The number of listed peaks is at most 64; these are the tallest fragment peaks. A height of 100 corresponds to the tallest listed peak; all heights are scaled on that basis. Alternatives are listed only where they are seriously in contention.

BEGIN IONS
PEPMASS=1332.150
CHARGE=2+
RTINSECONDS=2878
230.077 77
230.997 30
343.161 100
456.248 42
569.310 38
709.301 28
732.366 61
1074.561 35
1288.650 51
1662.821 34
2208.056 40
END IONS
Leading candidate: NDIINFGDIC(+57.02)NVDVTQLYQFFK
Reliability: 0.90
Molecular formula: C121H179N29O37S
Share of listed intensity explained: 83%
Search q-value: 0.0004
Order not fixed by the main ion series: N1-D2, N5-V12, D13-V14, T15-L17, Q19-K22
Assignments: 230.08 [b(2)]; 343.16 [b(3)]; 456.25 [b(4)]; 569.31 [y(4)]; 732.37 [y(5)]; 1074.56 [y(8)]; 1288.65 [y(10)]; 2208.06 [y(18)]

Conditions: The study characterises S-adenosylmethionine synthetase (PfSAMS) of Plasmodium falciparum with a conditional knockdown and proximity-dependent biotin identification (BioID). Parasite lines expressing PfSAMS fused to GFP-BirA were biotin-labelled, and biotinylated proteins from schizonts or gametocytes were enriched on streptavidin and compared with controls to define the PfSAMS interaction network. Sample details: organism: Plasmodium falciparum; strain: NF54; extract: streptavidin pull-down of biotinylated proteins; method: nanoLC-MS/MS Orbitrap Exploris 480 DDA positive mode. Protein cleavage by trypsin. Fragmentation was done with HCD.